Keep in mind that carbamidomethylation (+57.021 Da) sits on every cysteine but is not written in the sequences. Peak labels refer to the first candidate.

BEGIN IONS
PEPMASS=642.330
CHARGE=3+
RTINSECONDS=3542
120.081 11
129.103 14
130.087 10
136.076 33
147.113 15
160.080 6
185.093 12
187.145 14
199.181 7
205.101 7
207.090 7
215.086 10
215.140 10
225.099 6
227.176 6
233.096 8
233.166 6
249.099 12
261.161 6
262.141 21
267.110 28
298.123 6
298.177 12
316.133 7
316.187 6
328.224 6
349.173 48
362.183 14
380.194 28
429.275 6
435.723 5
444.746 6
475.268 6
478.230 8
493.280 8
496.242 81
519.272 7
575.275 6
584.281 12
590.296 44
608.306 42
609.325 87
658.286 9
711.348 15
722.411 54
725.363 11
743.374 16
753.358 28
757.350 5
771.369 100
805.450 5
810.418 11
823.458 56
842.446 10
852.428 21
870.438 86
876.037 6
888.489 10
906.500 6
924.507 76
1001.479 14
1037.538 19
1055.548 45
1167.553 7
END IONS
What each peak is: 147.113: y1 +K | 262.141: y2 +D | 349.173: y3 +S | 496.242: y4 +F | 609.325: y5 +L | 722.411: y6 +L | 823.458: y7 +T | 924.507: y8 +T | 1055.548: y9 +M | 267.110: b2 +(ac)-SH | 380.194: b3 +L | 493.280: b4 +L | 608.306: b5 +D | 771.369: b6 +Y | 870.438: b7 +V | 435.723: b7^2+ | 1001.479: b8 +M | 129.103: y1-H2O | 130.087: y1-NH3 | 478.230: y4-H2O | 805.450: y7-H2O | 906.500: y8-H2O | 1037.538: y9-H2O | 519.272: y9-H2O^2+ | 249.099: b2-H2O | 362.183: b3-H2O | 475.268: b4-H2O | 590.296: b5-H2O | 753.358: b6-H2O | 852.428: b7-H2O | 743.374: a6 | 842.446: a7 | 187.145: int TL-CO | 199.181: int LL-CO | 205.101: int MT-CO | 215.086: int MT-H2O | 215.140: int TL | 227.176: int LL | 233.096: int MT | 233.166: int LF-CO | 261.161: int LF | 298.177: int TTL-H2O | 316.187: int TTL | 328.224: int TLL | 429.275: int TTLL | 120.081: imm(F) | 136.076: imm(Y)
Assignment: (ac)-SHLLDYVMTTLLFSDK
Probability: 99%
Mods: acetylation on the N-terminus; From protein: Pachytene checkpoint protein 2 homolog (TRIP13, Q15645); Residues: 147-162; Protein's organism: Homo sapiens; Residues whose order the peaks leave open: S1-H2

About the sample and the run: Organism of origin: Homo sapiens. Proteins were proteolysed with trypsin. Fragmentation | HCD.